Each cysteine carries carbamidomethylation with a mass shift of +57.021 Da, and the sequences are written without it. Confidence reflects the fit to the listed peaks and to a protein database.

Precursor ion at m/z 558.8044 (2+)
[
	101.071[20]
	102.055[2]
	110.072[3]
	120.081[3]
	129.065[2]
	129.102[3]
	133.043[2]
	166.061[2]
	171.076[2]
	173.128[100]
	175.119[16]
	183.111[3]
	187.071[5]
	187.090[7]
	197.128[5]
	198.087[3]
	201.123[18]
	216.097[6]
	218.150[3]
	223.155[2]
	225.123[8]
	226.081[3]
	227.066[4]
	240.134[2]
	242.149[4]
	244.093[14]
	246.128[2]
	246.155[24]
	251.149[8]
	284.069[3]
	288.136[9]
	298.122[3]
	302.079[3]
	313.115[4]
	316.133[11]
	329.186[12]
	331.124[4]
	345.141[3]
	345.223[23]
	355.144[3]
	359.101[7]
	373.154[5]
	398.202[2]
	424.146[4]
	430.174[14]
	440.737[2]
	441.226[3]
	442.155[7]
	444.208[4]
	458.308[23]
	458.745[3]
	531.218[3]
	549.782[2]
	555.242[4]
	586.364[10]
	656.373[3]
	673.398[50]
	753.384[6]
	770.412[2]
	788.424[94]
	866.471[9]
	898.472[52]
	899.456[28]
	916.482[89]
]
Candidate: SLQDSQLVAR [near certain, 99%]
Chemical formula: C46H81N15O17
Calculated mass: 1115.5935 Da
Precursor mass error: +0.7 ppm
Matched intensity: 76%
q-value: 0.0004
Fragment matches:
175.119 → y1
246.155 → y2
345.223 → y3
458.308 → y4
586.364 → y5
673.398 → y6
788.424 → y7
916.482 → y8
458.745 → y8 2+
201.123 → b2
444.208 → b4
656.373 → y6-NH3
770.412 → y7-H2O
898.472 → y8-H2O
899.456 → y8-NH3
183.111 → b2-H2O
173.128 → a2
198.087 → internal SQ-H2O
216.097 → internal SQ
242.149 → internal LQ
244.093 → internal QD
313.115 → internal QDS-H2O
331.124 → internal QDS
101.071 → imm. Q

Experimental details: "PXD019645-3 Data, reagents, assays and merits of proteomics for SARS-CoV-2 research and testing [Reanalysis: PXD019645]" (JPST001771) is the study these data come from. Digestion was done with trypsin. Mass spectrometer used: Orbitrap Fusion Lumos.